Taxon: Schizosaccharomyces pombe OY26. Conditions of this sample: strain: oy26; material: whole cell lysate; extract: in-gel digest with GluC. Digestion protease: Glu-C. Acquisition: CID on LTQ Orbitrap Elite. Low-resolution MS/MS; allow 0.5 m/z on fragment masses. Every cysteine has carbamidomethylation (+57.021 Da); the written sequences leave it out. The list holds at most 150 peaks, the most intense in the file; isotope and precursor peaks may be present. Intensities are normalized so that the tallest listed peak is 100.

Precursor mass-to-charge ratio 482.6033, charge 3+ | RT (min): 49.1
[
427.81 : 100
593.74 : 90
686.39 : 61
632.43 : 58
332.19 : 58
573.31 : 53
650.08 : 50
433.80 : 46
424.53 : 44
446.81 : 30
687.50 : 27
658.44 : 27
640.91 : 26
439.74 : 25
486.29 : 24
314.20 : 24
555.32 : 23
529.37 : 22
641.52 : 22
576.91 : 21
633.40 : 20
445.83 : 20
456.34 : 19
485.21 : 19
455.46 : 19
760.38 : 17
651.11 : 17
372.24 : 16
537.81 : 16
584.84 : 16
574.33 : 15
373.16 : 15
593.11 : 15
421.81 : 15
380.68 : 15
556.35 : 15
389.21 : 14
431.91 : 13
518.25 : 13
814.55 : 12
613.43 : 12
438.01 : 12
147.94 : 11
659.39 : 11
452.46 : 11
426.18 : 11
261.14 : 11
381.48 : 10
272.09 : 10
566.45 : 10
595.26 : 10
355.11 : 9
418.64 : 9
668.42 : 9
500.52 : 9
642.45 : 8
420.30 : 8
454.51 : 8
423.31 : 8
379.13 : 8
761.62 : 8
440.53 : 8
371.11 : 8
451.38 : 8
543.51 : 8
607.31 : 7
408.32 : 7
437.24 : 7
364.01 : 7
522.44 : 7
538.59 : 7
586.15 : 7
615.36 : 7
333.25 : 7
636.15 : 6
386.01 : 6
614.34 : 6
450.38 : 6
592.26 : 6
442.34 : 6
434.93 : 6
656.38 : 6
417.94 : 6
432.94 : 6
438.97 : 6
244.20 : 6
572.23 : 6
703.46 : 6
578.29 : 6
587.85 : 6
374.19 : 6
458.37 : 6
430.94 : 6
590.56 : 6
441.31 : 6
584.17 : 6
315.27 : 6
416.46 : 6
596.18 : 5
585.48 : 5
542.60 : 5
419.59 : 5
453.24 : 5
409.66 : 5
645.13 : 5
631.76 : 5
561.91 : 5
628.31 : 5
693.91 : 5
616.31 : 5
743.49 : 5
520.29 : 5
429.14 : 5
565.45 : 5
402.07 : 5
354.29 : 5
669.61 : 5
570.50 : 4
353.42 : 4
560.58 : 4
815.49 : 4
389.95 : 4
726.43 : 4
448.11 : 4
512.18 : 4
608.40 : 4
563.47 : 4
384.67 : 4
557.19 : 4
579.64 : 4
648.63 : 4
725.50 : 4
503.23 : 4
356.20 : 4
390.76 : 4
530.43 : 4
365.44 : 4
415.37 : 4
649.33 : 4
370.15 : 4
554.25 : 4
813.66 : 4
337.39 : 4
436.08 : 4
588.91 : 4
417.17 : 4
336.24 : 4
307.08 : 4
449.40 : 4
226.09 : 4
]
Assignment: RDTLSIKNEKLE
Conf.: 0.99
Elemental formula: C61H108N18O22 | Calculated monoisotopic mass: 1444.7886 Da | Precursor mass error: -0.3 ppm | Intensity explained: 33% | Backbone bonds with an ion: 9 of 11 | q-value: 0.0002 | From protein: Sporulation-specific protein 15 (spo15, Q10411) | Location: 338-349 | Taxon: Schizosaccharomyces pombe | Precursor neutral mass: 1444.788 Da
Peak assignments:
147.94,y1+
261.14,y2+
272.09,b2+
380.68,y6++
389.21,y3+
433.80,b11+++
486.29,b4+
518.25,y4+
529.37,b9++
555.32,b5-H2O+
573.31,b5+
574.33,b5+ isotope
593.74,b10++
632.43,y5+
633.40,y5+ isotope
650.08,b11++
686.39,b6+
687.50,b6+ isotope
760.38,y6+
814.55,b7+
815.49,b7+ isotope